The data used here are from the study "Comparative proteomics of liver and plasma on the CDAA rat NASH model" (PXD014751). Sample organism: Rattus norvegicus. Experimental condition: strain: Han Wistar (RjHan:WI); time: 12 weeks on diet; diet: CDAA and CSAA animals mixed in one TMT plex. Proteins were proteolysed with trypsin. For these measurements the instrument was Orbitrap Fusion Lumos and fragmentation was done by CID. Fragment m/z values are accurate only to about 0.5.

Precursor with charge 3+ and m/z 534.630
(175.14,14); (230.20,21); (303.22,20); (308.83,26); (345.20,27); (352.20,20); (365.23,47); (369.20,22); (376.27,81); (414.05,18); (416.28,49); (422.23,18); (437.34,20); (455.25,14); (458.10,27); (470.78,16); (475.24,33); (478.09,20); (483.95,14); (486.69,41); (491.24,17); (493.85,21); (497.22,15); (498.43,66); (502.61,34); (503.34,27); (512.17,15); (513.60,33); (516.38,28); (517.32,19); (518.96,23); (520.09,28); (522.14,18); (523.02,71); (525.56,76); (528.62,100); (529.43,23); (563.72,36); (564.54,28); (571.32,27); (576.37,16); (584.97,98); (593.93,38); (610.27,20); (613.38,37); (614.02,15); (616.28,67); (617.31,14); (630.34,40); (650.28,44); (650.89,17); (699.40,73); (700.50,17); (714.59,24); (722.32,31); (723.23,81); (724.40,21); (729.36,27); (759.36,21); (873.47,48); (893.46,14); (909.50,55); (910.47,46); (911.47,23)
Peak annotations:
y(1)	175.14
y(2)	303.22
y(3)	416.28
y(5)	630.34
y(6)	759.36
y(7)	873.47
y(7)^2	437.34
y(8)^2	493.85
b(4)	616.28
b(5)	729.36
b(6)^2	422.23
b(7)^2	486.69
b(9)^2	593.93
b(10)^2	650.28
b(11)^2	714.59
b(9)-H2O^2	584.97
b(4) iso1	617.31
Peptide candidates:
- [TMT6plex]-GSNQLNETLLQR: 0.99
PTMs: a TMT 6/10/11-plex tag on the N-terminus
Explained intensity: 28%
Bonds covered: 7 of 11
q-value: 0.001
Precursor neutral mass: 1600.868 Da